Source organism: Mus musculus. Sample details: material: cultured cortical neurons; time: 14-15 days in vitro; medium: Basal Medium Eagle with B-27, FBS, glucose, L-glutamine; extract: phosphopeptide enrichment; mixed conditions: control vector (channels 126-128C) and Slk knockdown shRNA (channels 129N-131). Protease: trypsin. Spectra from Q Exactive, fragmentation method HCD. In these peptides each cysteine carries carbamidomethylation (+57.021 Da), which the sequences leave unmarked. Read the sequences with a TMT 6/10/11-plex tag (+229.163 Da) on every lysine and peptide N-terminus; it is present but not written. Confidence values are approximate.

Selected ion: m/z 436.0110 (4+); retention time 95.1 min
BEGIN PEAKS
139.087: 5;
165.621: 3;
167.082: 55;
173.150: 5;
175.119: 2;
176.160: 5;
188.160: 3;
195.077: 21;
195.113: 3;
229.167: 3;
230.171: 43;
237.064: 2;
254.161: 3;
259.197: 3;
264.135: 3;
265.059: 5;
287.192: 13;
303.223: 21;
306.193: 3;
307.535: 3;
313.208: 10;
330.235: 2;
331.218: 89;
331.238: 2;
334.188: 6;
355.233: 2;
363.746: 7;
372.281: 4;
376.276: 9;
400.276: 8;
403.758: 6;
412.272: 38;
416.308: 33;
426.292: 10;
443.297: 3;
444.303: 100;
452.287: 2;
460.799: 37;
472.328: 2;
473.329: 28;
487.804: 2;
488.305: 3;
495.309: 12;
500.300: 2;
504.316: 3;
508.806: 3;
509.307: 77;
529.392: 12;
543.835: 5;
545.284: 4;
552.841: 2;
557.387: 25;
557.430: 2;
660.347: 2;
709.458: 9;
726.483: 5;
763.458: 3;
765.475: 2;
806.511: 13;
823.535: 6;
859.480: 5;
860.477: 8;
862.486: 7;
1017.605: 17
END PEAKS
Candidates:
#1 TLIPS[+79.9663]PPPRPK | confident
Mods: phosphorylation on S5; Backbone bonds with an ion: 8 of 10; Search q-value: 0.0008; Protein's organism: Mus musculus; Observed mass: 1740.015 Da; Residues the ladder does not order: P4-S5, P8-R9
What each peak is: {"195.113": "int. PP", "230.171": "tag ion", "237.064": "int. PS[+79.9663]-CO", "254.161": "int. PR", "265.059": "int. PS[+79.9663]", "303.223": "a_1", "307.535": "y_6^3", "331.218": "b_1", "355.233": "y_4-NH3^2", "363.746": "y_4^2", "376.276": "y_1", "403.758": "y_5-NH3^2", "412.272": "y_5^2", "416.308": "a_2", "426.292": "b_2-H2O", "444.303": "b_2", "452.287": "y_6-NH3^2", "460.799": "y_6^2", "473.329": "y_2", "495.309": "y_7-H3PO4^2", "529.392": "a_3", "543.835": "y_8-H3PO4^2", "557.387": "b_3", "709.458": "y_4-NH3", "726.483": "y_4", "806.511": "y_5-NH3", "823.535": "y_5"}